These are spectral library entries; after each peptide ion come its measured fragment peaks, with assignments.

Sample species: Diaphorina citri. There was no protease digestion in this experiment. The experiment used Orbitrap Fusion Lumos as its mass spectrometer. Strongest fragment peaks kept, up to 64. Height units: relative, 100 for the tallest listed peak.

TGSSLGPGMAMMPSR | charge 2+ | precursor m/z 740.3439
101.071(4)
102.055(4)
110.072(12)
116.071(8)
120.081(8)
126.055(33)
129.102(37)
136.076(12)
138.055(12)
144.066(13)
155.082(4) internal GP
159.077(9) b2
168.066(7)
169.098(7)
175.119(5) y1
183.149(6)
186.076(23)
187.108(8)
192.066(6)
199.108(14)
201.124(7) internal SL
204.087(33)
211.144(4)
215.138(5)
228.099(4) b3-18
240.135(4)
246.109(5) b3
270.145(4)
296.161(5)
297.120(8)
314.172(26)
315.131(14) b4-18
333.142(4) b4
341.183(5)
342.180(4) y3-17
359.205(19) y3
383.195(4)
400.220(5)
406.200(4)
410.204(5)
414.236(9)
418.229(7)
428.214(6) b5-18
467.221(6)
485.233(6) b6-18
489.224(9) y9^2+
490.247(10) y4
517.730(5) y10^2+
518.263(7)
519.267(8)
621.288(12) y5
660.381(5)
692.323(19) y6
731.345(6)
823.362(7) y7
880.386(8) y8
926.520(10)
977.438(68) y9
979.469(4)
1034.460(100) y10
1067.668(8)
1147.539(13) y11
1440.733(4)
1442.746(4)
Reliability: 0.99

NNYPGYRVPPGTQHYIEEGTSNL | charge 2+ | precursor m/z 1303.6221
110.072(26) immonium H
126.055(76)
129.103(13)
136.076(11) immonium Y
138.055(40)
144.066(37)
168.066(19)
184.074(14)
186.076(69)
204.087(100)
229.094(68) b2
392.155(34) b3
394.228(12)
749.339(16) y7
769.387(13)
777.392(21)
791.388(53) b14^2+
850.407(14)
858.923(33)
864.414(18) b15-17^2+
865.399(44) b7
872.914(68) b15^2+
915.461(11)
929.454(48) b16^2+
936.469(63) a8
964.469(92) b8
976.484(14)
993.977(48) b17^2+
1025.480(17) y9
1044.508(21) b9-17
1058.493(63) b18^2+
1059.009(32)
1061.524(23) b9
1087.007(18) b19^2+
1087.528(20)
1099.536(13) y20-17^2+
1108.048(43) y20^2+
1108.535(37)
1115.546(15)
1128.540(25) b20-18^2+
1137.561(11)
1138.030(15)
1162.541(27) y10
1163.560(28)
1172.062(11) b21-18^2+
1172.536(19) b21-17^2+
1190.067(19)
1216.619(14)
1229.565(22) b22-17^2+
1238.078(22) b22^2+
1238.574(47) b22^2+ iso1
1277.134(11)
1285.631(15)
1286.622(20)
1294.154(11)
1294.613(41) precursor-18^2+
1316.661(13) b12
1416.708(19) a13
1444.704(41) b13
1549.332(11)
1581.762(28) b14
1642.767(24) y15
1660.793(12)
1744.844(14) b15
Reliability: 0.99

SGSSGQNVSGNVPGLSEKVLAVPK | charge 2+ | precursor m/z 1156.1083
126.054(17)
129.102(12) y1-18
138.054(13)
144.065(9)
147.112(6) y1
168.065(4)
186.075(15)
199.107(6)
204.086(21)
226.155(11) y2-18
244.165(56) y2
343.232(11) y3
355.198(4) internal PGLS
364.186(19)
414.271(8) y4
504.204(6) b6
507.242(5)
511.360(5)
527.356(8) y5
571.282(5)
573.260(6)
583.222(6)
601.220(7) b7-17
612.341(11)
618.241(10) b7
672.292(6)
689.319(6) a8
699.304(12) b8-18
700.288(11) b8-17
705.342(12)
711.404(10)
717.317(27) b8
727.435(10)
786.340(5) b9-18
804.350(6) b9
824.496(11)
840.520(4)
895.526(29) y18-18^2+
930.410(5)
958.389(4) b11-17
970.591(8) y9
975.410(12) b11
994.360(5)
994.593(100)
1039.448(6)
1040.430(5)
1056.465(9) b12-18
1057.452(14) b12-17
1074.479(37) b12
1082.535(5)
1083.538(6)
1084.574(6)
1093.664(8)
1138.569(6)
1147.601(14) precursor-17^2+
1237.750(68) y12
1252.660(5)
1264.713(6)
1336.814(9) y13
1351.754(11)
1450.837(5) y14
1507.891(10) y15
1594.919(24) y16
1693.990(4) y17
Reliability: 0.90

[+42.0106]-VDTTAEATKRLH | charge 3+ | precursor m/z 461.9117
110.071(15) immonium H
114.091(100) a1
120.081(4)
129.102(17)
136.076(7)
142.086(41) b1
144.065(6)
145.097(5) internal TA-28
156.077(23) y1
159.076(9)
169.133(5)
173.092(13) internal TA
175.120(12)
185.092(5)
189.087(13) internal DT-28
197.128(9)
199.071(9) internal DT-18
201.087(8) internal AE
201.123(7)
217.081(7) internal DT
226.118(5)
257.113(6) b2
261.144(4)
265.121(6)
269.161(4) y2
271.176(15)
272.124(4) internal AEA
282.108(10)
300.119(23) internal DTT-18
302.133(4) internal TAE
318.129(4) internal DTT
345.191(6)
359.028(5)
363.224(8) y6^2+
371.156(11)
373.184(5)
391.198(6)
418.740(7) y7-18^2+
425.262(8) y3
427.746(8) y7^2+
445.260(6)
495.780(4)
504.784(7) y9-18^2+
513.788(29) y9^2+
533.790(5)
544.294(4)
553.292(7)
553.360(8) y4
564.312(20) y10^2+
588.385(4)
603.816(6)
612.821(22) y11-18^2+
621.825(54) y11^2+
654.404(23) y5
717.426(5)
725.442(37) y6
753.407(4)
788.463(5)
836.474(4) y7-18
854.484(32) y7
925.520(22) y8
974.490(4)
1026.570(9) y9
1087.573(4)
Reliability: 0.99